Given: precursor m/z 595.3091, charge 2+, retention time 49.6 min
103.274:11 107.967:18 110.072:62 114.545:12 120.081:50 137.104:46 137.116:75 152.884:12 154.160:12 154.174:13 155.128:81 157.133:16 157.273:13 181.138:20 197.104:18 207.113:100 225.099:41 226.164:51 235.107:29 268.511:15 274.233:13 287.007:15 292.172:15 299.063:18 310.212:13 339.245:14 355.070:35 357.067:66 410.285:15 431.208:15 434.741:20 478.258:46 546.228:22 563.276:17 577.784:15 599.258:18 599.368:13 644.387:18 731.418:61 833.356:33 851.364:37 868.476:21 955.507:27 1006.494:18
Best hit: SFSHSFSALAK(+8.01) (very strong)
Mods: a heavy SILAC label on K11
Calculated monoisotopic mass: 1188.6019 Da
Intensity explained: 64%
Backbone bonds with an ion: 8 of 10
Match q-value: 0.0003
Species: Homo sapiens
Measured neutral mass: 1188.604 Da
Ion assignments: y1+ at 155.128, y2+ at 226.164, y3+ at 339.245, y4+ at 410.285, y6+ at 644.387, y7+ at 731.418, y8+ at 868.476, y8++ at 434.741, y9+ at 955.507, y9++ at 478.258, b2+ at 235.107, b5+ at 546.228, b8+ at 851.364, y1-H2O+ at 137.116, b8-H2O+ at 833.356, a2+ at 207.113, int SH-CO at 197.104, int SH at 225.099, H immonium at 110.072, F immonium at 120.081

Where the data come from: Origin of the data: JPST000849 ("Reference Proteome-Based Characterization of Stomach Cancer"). Source species: Homo sapiens. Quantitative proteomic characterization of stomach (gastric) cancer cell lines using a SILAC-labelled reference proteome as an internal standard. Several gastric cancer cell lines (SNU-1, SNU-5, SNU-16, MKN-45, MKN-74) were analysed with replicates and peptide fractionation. Sample details: strain: SNU-1; material: cells; health: stomach cancer; fraction: fraction 7. Peptides were produced with trypsin as the protease. MS2 spectra: HCD, acquired on Q Exactive.